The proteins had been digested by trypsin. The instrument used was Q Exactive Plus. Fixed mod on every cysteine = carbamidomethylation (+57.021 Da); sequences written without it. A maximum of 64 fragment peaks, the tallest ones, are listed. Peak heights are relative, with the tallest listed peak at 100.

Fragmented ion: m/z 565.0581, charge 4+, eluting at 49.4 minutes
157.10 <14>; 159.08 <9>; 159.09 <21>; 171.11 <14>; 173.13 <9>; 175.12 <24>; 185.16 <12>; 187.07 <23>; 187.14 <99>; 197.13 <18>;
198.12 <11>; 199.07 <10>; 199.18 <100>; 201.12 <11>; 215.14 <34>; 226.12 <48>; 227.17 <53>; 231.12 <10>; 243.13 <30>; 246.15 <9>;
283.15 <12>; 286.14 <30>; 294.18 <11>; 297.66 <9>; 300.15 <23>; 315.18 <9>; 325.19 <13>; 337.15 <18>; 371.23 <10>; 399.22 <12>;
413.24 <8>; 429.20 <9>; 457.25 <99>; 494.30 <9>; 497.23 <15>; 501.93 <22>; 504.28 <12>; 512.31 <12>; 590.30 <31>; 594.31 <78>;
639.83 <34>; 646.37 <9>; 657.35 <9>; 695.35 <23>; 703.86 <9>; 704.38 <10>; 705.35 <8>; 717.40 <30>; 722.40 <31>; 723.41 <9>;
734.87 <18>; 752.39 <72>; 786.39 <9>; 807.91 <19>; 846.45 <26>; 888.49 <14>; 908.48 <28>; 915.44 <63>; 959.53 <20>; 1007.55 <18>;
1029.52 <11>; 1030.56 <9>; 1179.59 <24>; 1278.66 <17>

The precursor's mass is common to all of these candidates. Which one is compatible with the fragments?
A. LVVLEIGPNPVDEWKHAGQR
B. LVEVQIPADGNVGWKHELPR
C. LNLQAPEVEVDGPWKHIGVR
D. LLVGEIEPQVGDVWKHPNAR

D
In terms of matched b and y ions, the counts are 1 for A, 1 for B, 1 for C and 18 for D.

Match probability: 99%
Identified fragments: 157.10 is internal VG; 159.08 is internal GE-28; 159.09 is imm W; 175.12 is y1; 187.07 is internal GE; 198.12 is internal PQ-28; 199.18 is a2; 215.14 is internal EI-28; 226.12 is internal PQ; 227.17 is b2; 243.13 is internal EI; 246.15 is y2; 286.14 is internal VGE; 297.66 is y5(2+); 300.15 is internal GEI; 315.18 is internal WK; 325.19 is internal PQV; 399.22 is internal LVGE; 429.20 is internal GEIE; 457.25 is y4; 494.30 is b5-18; 497.23 is internal PQVGD; 501.93 is y13(3+); 504.28 is y8(2+); 512.31 is b5; 590.30 is y10(2+); 594.31 is y5; 639.83 is y11(2+); 695.35 is y12-17(2+); 703.86 is y12(2+); 722.40 is y6; 752.39 is y13(2+); 807.91 is y14-18(2+); 908.48 is y7; 1007.55 is y8; 1179.59 is y10; 1278.66 is y11